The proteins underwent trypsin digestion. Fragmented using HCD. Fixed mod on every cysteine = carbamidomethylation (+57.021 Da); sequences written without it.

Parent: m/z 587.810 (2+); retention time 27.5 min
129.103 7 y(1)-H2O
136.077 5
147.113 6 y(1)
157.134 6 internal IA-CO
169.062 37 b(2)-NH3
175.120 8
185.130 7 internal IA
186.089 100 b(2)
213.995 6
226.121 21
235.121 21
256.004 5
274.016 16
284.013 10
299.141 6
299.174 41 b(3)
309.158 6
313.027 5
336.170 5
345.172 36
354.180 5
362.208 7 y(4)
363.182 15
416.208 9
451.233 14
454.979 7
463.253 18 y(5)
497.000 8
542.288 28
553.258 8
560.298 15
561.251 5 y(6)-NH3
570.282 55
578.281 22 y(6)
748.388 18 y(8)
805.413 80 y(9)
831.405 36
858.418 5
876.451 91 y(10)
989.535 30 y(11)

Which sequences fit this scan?
GQIAGGIN[Deamidated]TGSAK
Estimated confidence: 0.99
Next best: none

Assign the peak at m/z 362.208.
For m/z 362.208, the assignment is y(4): the last 4 residues (GSAK), charge 1+.

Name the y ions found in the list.
y1, y4, y5, y6, y8, y9, y10 and y11.

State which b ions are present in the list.
b2 and b3.